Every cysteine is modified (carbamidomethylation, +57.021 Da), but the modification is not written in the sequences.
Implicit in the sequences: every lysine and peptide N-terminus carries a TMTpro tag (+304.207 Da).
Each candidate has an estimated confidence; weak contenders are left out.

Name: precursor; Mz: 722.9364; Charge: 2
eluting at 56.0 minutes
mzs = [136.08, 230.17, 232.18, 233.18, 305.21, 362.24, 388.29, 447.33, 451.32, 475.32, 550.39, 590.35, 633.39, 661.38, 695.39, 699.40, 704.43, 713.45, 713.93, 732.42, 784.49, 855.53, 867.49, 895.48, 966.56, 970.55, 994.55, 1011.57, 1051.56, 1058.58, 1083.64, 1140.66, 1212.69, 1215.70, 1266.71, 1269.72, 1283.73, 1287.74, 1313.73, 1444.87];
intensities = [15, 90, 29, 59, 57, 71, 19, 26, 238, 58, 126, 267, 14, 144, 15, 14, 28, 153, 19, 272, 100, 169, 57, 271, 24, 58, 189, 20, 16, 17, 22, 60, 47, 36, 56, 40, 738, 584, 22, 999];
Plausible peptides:
1) GLDAAYVK (confidence 0.99)
Chemical formula: C54[13C]14H111N11[15N]4O18
Theoretical neutral mass: 1443.8583 Da
Backbone bonds with an ion: 7 of 7
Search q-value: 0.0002
Measured neutral mass: 1443.858 Da
Stretches of unproven order: none
Ion assignments: 1444.87 prec; 732.42 b5; 895.48 b6; 590.35 b3; 451.32 y1; 994.55 b7; 855.53 y5; 713.45 y3; 661.38 b4; 550.39 y2; 784.49 y4; 362.24 b1; 970.55 y6; 475.32 b2; 305.21 cleaved tag; 867.49 a6; 704.43 a5; 447.33 a2; 966.56 a7; 1083.64 y7; 713.93 prec-18^2; 136.08 Y immonium; 633.39 a4

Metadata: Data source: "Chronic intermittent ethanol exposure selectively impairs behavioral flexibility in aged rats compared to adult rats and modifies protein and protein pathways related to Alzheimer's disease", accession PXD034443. The sample under study is from Rattus norvegicus. Cleaved with trypsin. Measurements were performed with Q Exactive HF as the instrument.